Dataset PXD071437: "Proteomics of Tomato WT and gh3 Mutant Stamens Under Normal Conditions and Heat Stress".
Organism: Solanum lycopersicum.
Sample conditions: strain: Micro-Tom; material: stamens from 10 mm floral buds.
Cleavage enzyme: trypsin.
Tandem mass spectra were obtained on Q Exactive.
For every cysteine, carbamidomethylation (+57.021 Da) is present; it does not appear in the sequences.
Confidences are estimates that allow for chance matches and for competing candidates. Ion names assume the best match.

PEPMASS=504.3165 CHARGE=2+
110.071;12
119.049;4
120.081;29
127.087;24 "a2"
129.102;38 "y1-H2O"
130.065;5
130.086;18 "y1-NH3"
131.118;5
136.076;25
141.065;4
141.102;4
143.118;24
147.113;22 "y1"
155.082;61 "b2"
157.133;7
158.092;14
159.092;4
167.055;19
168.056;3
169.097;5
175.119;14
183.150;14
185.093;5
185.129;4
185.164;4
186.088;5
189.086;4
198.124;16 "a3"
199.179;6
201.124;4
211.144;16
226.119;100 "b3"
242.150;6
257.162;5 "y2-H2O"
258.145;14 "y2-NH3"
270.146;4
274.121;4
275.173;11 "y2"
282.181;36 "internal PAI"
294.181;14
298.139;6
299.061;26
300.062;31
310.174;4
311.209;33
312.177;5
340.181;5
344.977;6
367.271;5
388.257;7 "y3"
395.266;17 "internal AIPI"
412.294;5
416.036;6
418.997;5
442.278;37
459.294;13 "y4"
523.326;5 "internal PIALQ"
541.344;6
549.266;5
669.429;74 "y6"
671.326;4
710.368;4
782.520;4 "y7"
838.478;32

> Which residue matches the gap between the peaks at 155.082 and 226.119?
Peak-to-peak difference 71.037; matches alanine (A), residue mass 71.037.

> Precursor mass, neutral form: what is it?
Neutral mass = 2 × (m/z − 1.00728) = 1006.618 Da.

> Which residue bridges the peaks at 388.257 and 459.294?
Spacing 71.037 -> alanine (A), residue mass 71.037.

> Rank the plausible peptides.
1. GPAIPIALQK, 99%

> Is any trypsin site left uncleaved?
Missed sites: 0.

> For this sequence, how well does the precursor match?
m/z calculated: 504.3160. Resulting error: +0.9 ppm.

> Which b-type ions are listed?
b2 and b3.